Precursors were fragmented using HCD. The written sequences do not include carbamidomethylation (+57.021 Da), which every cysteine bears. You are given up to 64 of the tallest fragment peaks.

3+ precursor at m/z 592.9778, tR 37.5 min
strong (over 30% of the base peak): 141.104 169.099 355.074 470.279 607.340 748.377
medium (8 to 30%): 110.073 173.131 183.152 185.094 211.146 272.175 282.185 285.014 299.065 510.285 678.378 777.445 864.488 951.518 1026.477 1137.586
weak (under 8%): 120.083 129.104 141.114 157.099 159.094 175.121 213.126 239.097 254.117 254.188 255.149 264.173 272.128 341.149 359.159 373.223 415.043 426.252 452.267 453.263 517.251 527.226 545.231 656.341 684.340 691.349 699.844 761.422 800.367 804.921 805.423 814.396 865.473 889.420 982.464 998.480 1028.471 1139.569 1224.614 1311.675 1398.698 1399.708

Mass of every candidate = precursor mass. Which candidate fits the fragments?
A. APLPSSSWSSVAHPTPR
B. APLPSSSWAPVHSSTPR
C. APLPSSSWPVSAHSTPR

Candidate A, APLPSSSWSSVAHPTPR.

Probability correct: 99%
Annotated peaks:
* 110.07 = immonium H
* 141.10 = a2
* 157.10 = internal-PS-CO
* 159.09 = immonium W
* 169.10 = b2
* 175.12 = y1
* 183.15 = internal-PL-CO
* 185.09 = internal-PS
* 211.15 = internal-PL
* 254.12 = internal-PSS-H2O
* 254.19 = a3
* 255.15 = y2-NH3
* 264.17 = b3-H2O
* 272.13 = internal-PSS
* 272.18 = y2
* 282.19 = b3
* 359.16 = internal-PSSS
* 373.22 = y3
* 452.27 = y4-H2O
* 470.28 = y4
* 607.34 = y5
* 656.34 = y12^2
* 678.38 = y6
* 699.84 = y13^2
* 748.38 = y14^2
* 777.45 = y7
* 804.92 = y15^2
* 864.49 = y8
* 951.52 = y9
* 1137.59 = y10
* 1311.68 = y12
* 1398.70 = y13